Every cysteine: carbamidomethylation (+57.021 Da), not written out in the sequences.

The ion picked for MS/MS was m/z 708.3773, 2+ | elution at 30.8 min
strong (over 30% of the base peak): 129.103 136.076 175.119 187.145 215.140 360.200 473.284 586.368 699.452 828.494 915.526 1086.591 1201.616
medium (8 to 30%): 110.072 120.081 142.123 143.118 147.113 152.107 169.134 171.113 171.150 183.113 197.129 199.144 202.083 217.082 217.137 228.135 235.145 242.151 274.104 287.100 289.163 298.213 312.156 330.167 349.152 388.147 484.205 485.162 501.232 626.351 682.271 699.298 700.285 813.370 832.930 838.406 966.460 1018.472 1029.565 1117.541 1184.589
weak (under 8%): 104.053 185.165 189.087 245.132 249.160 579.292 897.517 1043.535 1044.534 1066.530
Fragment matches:
586.37,y5
699.45,y6
473.28,y4
360.20,y3
915.53,y8
187.15,a2
828.49,y7
1201.62,y11
215.14,b2
175.12,y1
1086.59,y10
289.16,y2
202.08,internal-NS
197.13,b2-H2O
1029.57,y9
217.08,internal-TD
312.16,b3-H2O
484.21,b5-NH3
330.17,b3
501.23,b5
298.21,internal-ILA
388.15,internal-TDGN
287.10,internal-DGN
274.10,internal-TDG
699.30,b7-H2O
1184.59,y11-NH3
813.37,b8-NH3
700.29,b7-NH3
897.52,y8-H2O
189.09,internal-TD-CO
Sequences that fit:
1. LTDGNSEIILANR - very high
Modified residues: none
Calculated monoisotopic mass: 1414.7416 Da
Error: -1.1 ppm
Explained intensity: 67%
Bond coverage: 11 of 12
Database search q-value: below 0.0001
Observed mass: 1414.740 Da

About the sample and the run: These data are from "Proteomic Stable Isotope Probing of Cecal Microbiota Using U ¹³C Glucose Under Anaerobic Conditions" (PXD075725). Recorded for this sample: organism: mouse cecal microbiota; treatment: 100% U-13C glucose labelling; medium: deoxygenated M9 medium with 0.3 g/L sodium thioglycolate; setting: anaerobic incubation. Protease for the digest: trypsin. Fragmentation: HCD; instrument: Orbitrap Fusion Lumos.